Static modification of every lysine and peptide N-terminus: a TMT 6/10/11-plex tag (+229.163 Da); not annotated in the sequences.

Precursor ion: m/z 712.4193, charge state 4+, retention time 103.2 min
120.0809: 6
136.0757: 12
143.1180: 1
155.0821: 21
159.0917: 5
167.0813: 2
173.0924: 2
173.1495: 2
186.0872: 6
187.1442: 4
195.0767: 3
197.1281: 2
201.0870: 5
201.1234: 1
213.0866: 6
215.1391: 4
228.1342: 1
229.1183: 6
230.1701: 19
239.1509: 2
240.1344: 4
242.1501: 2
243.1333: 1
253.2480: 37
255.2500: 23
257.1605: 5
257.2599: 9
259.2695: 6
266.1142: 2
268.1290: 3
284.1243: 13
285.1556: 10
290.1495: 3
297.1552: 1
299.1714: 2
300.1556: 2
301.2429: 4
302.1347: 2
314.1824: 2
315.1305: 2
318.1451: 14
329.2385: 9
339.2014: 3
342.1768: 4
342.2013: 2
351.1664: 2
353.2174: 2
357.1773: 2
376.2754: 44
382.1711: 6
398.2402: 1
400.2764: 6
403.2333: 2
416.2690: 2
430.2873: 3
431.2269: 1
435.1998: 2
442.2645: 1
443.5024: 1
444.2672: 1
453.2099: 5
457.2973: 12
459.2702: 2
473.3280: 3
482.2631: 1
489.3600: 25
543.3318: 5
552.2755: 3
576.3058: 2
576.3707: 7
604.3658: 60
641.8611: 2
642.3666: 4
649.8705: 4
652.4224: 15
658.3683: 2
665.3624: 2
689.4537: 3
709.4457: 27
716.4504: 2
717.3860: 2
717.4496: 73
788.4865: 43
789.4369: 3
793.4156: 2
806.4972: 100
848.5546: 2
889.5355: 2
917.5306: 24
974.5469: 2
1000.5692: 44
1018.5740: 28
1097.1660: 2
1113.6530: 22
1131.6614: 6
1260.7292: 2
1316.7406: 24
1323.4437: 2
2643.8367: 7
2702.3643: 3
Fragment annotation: y1 (376.2754); y2 (489.3600); y3 (652.4224); y4 (709.4457); y5 (806.4972); b1 (329.2385); b2 (400.2764); b3 (457.2973); b4 (604.3658); b5 (717.4496); b6 (788.4865); b7 (917.5306); b8 (1018.5740); b9 (1131.6614); b11 (1316.7406); b8-H2O (1000.5692); b9-H2O (1113.6530); a1 (301.2429); a4 (576.3707); a5 (689.4537); a7 (889.5355); int. PG (155.0821); int. AE-CO (173.0924); int. QG (186.0872); int. TI-CO (187.1442); int. VP (197.1281); int. AE (201.0870); int. VE-CO (201.1234); int. TI (215.1391); int. GAV (228.1342); int. VE (229.1183); int. IQ (242.1501); int. EL (243.1333); int. AET-H2O (284.1243); int. QGV (285.1556); int. IQG (299.1714); int. AVE (300.1556); int. AET (302.1347); int. PGY (318.1451); int. QGVG (342.1768); int. VEL (342.2013); int. GAVE (357.1773); int. IQGV (398.2402); int. PGYL (431.2269); imm. F (120.0809); imm. Y (136.0757); whole tag (230.1701)
Rank 1: VAGFIAETIQGVGGAVELVPGYLK, 99%
Modified residues: only the fixed ones
Elemental formula: C127[13C]8H218N28[15N]2O36
Calculated mass: 2845.6359 Da
From protein: alanine--glyoxylate transaminase (KIW84_071404, A0A9D4VJC9)

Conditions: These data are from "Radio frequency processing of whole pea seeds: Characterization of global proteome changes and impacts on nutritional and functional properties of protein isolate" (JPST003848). The sample is from Lathyrus oleraceus subsp. oleraceus. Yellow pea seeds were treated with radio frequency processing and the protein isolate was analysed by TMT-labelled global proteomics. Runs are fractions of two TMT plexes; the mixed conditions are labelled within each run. Sample conditions: material: seed protein isolate. For digestion, trypsin was used. Instrument: Q Exactive.